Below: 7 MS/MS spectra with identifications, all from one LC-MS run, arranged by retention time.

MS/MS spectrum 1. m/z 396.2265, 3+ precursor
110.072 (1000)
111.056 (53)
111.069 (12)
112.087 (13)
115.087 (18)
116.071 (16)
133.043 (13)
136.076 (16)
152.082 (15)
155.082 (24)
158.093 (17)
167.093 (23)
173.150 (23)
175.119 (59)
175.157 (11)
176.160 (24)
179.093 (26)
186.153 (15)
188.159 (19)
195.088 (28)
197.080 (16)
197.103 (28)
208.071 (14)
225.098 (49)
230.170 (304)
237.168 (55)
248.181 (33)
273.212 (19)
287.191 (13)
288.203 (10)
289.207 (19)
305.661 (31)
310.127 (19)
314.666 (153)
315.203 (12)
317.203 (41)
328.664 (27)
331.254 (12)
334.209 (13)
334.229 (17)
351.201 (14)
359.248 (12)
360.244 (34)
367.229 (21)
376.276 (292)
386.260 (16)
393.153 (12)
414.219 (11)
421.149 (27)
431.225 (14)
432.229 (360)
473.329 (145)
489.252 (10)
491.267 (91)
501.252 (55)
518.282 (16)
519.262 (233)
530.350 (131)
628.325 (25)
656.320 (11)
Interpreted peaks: 376.28 y1; 473.33 y2; 237.17 y2^2; 530.35 y3; 334.21 y4^2; 317.20 b1; 432.23 b2; 519.26 b3; 656.32 b4; 328.66 b4^2; 359.25 y1-17; 414.22 b2-18; 501.25 b3-18; 289.21 a1; 491.27 a3; 628.33 a4; 155.08 internal-GP; 167.09 internal-HG-28; 195.09 internal-HG; 197.10 internal-SH-28; 225.10 internal-SH; 110.07 Imm-H; 230.17 cleaved tag
Candidate peptides:
1) [TMT6plex]-SDSHGPK[TMT6plex] selected as M+1 | almost certain, 99%
Chemical formula: C45[13C]8H86N12[15N]2O16
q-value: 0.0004
Protein's organism: Homo sapiens

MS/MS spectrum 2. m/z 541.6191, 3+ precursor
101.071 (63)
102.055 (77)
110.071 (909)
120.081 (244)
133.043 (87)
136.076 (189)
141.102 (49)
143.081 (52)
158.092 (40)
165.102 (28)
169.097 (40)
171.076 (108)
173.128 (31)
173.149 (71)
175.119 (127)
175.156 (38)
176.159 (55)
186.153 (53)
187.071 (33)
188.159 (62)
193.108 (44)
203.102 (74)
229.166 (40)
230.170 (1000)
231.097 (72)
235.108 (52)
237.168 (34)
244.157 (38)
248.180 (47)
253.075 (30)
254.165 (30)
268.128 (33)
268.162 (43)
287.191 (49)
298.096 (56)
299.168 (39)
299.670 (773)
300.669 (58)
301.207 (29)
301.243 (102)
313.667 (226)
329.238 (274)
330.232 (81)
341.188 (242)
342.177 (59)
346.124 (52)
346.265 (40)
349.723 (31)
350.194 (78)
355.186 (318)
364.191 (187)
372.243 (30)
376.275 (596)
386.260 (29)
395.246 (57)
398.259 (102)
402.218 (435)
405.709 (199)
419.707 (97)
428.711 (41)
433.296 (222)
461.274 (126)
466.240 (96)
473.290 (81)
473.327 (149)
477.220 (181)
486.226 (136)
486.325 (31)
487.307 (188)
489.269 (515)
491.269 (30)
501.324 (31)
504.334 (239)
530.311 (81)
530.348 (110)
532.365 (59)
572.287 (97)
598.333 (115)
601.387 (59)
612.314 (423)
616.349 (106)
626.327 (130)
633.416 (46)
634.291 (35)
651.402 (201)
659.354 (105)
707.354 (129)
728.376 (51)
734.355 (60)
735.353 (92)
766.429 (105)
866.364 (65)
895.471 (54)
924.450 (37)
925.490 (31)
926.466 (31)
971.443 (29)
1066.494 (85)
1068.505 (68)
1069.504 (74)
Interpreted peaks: 376.28 y1; 504.33 y2; 651.40 y3; 766.43 y4; 895.47 y5; 329.24 b1; 489.27 b2; 626.33 b3; 313.67 b3^2; 364.19 b4^2; 428.71 b5^2; 971.44 b6; 486.23 b6^2; 486.33 y2-18; 487.31 y2-17; 244.16 y2-17^2; 355.19 b4-18^2; 419.71 b5-18^2; 477.22 b6-18^2; 301.24 a1; 461.27 a2; 598.33 a3; 346.12 internal-TED; 101.07 Imm-Q; 102.06 Imm-E; 110.07 Imm-H; 120.08 Imm-F; 133.04 Imm-C(cam); 230.17 cleaved tag
Candidate peptides:
1) [TMT6plex]-VC[Carbamidomethyl]HTEDFQK[TMT6plex] selected as M+1 | almost certain, 99%
Chemical formula: C65[13C]8H114N16[15N]2O21S
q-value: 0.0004
Protein's organism: Homo sapiens

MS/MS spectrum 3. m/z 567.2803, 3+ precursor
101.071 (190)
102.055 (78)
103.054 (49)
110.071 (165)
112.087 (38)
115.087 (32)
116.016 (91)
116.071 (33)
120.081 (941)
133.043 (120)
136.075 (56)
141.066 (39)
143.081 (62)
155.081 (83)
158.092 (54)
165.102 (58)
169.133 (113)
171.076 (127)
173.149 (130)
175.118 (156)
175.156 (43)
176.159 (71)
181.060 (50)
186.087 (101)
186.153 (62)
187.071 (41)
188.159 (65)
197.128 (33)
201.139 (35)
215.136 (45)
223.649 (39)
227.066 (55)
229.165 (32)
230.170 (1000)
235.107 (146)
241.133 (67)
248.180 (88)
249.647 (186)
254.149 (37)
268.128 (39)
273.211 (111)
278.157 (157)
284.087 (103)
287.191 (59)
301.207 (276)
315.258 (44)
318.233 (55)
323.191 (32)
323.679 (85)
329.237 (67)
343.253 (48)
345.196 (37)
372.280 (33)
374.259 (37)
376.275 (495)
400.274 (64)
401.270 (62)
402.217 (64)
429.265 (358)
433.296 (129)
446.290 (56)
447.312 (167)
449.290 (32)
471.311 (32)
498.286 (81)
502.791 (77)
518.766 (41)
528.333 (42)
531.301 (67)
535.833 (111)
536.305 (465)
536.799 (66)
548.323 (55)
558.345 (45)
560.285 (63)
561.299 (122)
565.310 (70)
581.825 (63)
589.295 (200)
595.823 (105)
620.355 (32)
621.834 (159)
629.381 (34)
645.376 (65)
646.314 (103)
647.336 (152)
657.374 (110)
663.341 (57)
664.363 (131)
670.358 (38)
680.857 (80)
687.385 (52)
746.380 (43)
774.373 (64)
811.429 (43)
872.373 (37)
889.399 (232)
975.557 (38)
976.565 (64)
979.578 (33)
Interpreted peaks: 376.28 y1; 536.31 y2; 664.36 y3; 811.43 y4; 301.21 b1; 429.27 b2; 589.30 b3; 646.31 b4; 774.37 b5; 889.40 b6; 647.34 y3-17; 872.37 b6-17; 273.21 a1; 401.27 a2; 561.30 a3; 746.38 a5; 101.07 Imm-Q; 120.08 Imm-F; 133.04 Imm-C(cam); 230.17 cleaved tag
Candidate peptides:
1) [TMT6plex]-AQC[Carbamidomethyl]GQDFQC[Carbamidomethyl]K[TMT6plex] | almost certain, 99%
Chemical formula: C65[13C]8H116N18[15N]2O22S2
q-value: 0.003
Protein's organism: Homo sapiens

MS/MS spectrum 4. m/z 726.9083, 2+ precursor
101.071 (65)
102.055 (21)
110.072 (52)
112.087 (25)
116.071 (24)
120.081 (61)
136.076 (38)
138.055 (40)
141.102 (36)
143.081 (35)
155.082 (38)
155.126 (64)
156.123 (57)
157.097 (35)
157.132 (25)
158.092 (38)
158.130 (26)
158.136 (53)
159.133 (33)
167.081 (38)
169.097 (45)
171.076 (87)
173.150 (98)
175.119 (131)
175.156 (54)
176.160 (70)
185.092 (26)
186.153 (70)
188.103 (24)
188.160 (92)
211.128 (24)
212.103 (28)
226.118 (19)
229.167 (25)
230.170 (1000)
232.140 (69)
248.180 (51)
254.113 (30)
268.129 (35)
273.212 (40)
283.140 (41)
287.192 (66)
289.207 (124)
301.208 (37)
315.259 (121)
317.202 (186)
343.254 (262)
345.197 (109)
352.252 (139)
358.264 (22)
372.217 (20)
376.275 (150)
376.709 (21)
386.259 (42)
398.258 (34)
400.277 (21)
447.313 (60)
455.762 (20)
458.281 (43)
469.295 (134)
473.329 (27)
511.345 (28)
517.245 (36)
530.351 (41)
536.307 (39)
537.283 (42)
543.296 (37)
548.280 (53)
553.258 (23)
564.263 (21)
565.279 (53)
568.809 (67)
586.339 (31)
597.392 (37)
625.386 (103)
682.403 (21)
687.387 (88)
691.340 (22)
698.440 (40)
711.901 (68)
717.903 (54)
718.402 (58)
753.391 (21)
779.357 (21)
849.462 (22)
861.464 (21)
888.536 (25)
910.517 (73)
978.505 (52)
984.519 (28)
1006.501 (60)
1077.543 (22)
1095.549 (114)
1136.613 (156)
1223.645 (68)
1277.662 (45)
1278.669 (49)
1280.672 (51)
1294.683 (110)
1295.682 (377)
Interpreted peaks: 376.28 y1; 447.31 y2; 910.52 y6; 455.76 y6^2; 1136.61 y8; 568.81 y8^2; 317.20 b1; 543.30 b3; 1006.50 b7; 1077.54 b8; 358.26 y1-18; 289.21 a1; 386.26 a2; 978.51 a7; 717.90 precursor-18^2; 101.07 Imm-Q; 102.06 Imm-E; 230.17 cleaved tag; 718.40 precursor-18^2 M+1
Candidate peptides:
1) [TMT6plex]-SPELQAEAK[TMT6plex] + a sodium ion in place of a proton (+21.982 Da) (site open) | highly likely, 90%
Protein's organism: Homo sapiens

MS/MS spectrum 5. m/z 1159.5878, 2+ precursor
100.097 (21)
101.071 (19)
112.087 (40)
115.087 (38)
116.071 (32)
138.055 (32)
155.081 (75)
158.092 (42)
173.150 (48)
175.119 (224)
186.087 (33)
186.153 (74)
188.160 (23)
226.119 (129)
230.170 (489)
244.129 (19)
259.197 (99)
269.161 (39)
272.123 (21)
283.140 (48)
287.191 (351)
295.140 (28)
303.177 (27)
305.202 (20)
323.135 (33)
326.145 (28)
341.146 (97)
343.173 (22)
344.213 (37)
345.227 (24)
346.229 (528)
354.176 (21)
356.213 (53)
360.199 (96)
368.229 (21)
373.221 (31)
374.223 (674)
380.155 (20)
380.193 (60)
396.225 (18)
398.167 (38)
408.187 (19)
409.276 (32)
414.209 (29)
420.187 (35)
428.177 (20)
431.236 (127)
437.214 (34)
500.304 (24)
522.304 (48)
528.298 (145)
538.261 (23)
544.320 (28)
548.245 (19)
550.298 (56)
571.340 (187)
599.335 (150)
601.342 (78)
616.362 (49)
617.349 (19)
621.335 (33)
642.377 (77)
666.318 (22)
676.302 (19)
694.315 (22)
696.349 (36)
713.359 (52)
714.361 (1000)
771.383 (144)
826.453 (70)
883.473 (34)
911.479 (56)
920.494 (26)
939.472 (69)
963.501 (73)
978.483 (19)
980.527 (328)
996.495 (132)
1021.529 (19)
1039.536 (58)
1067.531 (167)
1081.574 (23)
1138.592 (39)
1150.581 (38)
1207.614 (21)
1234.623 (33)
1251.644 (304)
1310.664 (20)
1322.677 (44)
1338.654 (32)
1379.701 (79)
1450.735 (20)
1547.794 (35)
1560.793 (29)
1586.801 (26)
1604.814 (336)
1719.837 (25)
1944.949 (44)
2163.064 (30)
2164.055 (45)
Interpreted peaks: 175.12 y1; 303.18 y2; 360.20 y3; 431.24 y4; 544.32 y5; 601.34 y6; 826.45 y8; 883.47 y9; 980.53 y10; 1081.57 y11; 1138.59 y12; 1251.64 y13; 1322.68 y14; 1379.70 y15; 1450.74 y16; 1547.79 y17; 1604.81 y18; 1719.84 y19; 1944.95 y22; 287.19 b1; 374.22 b2; 528.30 b4; 599.34 b5; 714.36 b6; 771.38 b7; 939.47 b9; 996.50 b10; 1067.53 b11; 1338.65 b14; 158.09 y1-17; 343.17 y3-17; 414.21 y4-17; 963.50 y10-17; 1234.62 y13-17; 1586.80 y18-18; 356.21 b2-18; 696.35 b6-18; 978.48 b10-18; 259.20 a1; 346.23 a2; 500.30 a4; 571.34 a5; 911.48 a9; 1039.54 a11; 1150.58 precursor-18^2; 155.08 internal-PG; 186.09 internal-QG; 226.12 internal-PQ; 272.12 internal-P[Oxidation]GT; 283.14 internal-GPQ; 341.15 internal-PGAD; 380.19 internal-PGPQ; 396.23 internal-PQGI; 398.17 internal-PGADG; 437.21 internal-PGPQG; 550.30 internal-PGPQGI; 101.07 Imm-Q; 112.09 Imm-R-17; 230.17 cleaved tag
Candidate peptides:
1) [TMT6plex]-GSPGADGPAGAP[Oxidation]GTPGPQGIAGQR | highly likely, 90%
Chemical formula: C94[13C]4H157N30[15N]O34
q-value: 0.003
Protein's organism: Homo sapiens

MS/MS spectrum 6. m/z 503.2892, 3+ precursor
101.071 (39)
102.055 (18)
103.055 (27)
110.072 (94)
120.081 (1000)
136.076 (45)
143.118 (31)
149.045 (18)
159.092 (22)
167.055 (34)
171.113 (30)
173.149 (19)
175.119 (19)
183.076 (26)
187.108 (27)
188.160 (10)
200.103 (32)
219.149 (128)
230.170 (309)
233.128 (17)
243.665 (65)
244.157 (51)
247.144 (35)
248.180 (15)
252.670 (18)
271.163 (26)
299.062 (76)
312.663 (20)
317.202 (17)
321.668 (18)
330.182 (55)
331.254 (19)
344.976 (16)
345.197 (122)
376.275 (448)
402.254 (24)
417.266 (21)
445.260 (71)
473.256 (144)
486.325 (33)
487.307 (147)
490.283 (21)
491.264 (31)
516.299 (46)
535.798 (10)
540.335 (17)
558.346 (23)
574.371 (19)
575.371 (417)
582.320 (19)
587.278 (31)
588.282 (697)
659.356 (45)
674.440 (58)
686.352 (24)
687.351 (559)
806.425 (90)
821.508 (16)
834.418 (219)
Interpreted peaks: 376.28 y1; 252.67 y2^2; 575.37 y3; 674.44 y4; 821.51 y5; 345.20 b1; 473.26 b2; 588.28 b3; 687.35 b4; 834.42 b5; 486.33 y2-18; 487.31 y2-17; 244.16 y2-17^2; 558.35 y3-17; 317.20 a1; 445.26 a2; 659.36 a4; 806.43 a5; 143.12 internal-VA-28; 171.11 internal-VA; 200.10 internal-AQ; 219.15 internal-VF-28; 247.14 internal-VF; 101.07 Imm-Q; 120.08 Imm-F; 230.17 cleaved tag
Candidate peptides:
1) [TMT6plex]-DQN[Deamidated]VFVAQK[TMT6plex] | almost certain, 99%
Chemical formula: C62[13C]8H112N14[15N]2O20
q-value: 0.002
Protein's organism: Homo sapiens

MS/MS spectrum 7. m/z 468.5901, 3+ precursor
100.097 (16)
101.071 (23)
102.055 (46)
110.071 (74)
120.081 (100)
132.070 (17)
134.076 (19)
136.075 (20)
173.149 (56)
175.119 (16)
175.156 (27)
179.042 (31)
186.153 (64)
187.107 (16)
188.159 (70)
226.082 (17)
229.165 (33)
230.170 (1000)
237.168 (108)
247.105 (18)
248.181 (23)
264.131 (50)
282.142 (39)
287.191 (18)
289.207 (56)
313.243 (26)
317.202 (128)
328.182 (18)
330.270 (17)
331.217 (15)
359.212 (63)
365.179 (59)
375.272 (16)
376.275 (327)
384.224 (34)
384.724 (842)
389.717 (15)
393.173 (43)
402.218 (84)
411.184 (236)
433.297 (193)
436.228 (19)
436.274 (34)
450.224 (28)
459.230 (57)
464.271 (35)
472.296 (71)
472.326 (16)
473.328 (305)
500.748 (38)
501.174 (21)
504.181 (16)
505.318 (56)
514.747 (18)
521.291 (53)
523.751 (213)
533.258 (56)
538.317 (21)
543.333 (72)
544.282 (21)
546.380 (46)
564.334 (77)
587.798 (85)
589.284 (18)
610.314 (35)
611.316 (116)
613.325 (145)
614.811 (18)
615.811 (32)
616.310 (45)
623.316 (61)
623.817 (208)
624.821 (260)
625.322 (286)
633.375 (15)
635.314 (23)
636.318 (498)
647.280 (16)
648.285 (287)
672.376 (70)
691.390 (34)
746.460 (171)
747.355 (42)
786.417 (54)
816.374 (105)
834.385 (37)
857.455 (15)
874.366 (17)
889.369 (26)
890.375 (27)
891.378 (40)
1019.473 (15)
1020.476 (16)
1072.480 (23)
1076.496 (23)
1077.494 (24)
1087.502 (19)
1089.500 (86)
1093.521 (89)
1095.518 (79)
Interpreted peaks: 376.28 y1; 328.18 y3^2; 384.72 y4^2; 544.28 y7^2; 317.20 b1; 464.27 b2; 521.29 b3; 636.32 b4; 289.21 a1; 436.27 a2; 393.17 internal-LQE[Cation:Na]; 101.07 Imm-Q; 120.08 Imm-F; 230.17 cleaved tag
Candidate peptides:
1) [TMT6plex]-SFGDLQEK[TMT6plex] and a sodium ion in place of a proton (+21.982 Da), position not fixed by the fragments | highly likely, 90%
Protein's organism: Homo sapiens

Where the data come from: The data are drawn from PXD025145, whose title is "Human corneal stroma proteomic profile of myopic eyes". Species sampled: Homo sapiens. Cross-sectional case-control study comparing the corneal stroma proteome of eyes with low versus high myopia, using lenticules removed during small incision lenticule extraction surgery. Nine eyes per group were pooled into three mixtures per group, labelled with TMT and analysed together in one multiplex split into fractions; key proteins were validated by PRM. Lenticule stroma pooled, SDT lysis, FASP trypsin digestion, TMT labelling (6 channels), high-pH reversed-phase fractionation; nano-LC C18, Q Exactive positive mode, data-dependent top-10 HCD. Sample conditions: run type: fraction series; material: corneal stroma tissue (surgical lenticule); clinical group: myopia; tmt channels: low myopia (3 pools) and high myopia (3 pools); fraction: fraction 5. The protease used was trypsin. Fragmentation was carried out by HCD, with Q Exactive as the instrument.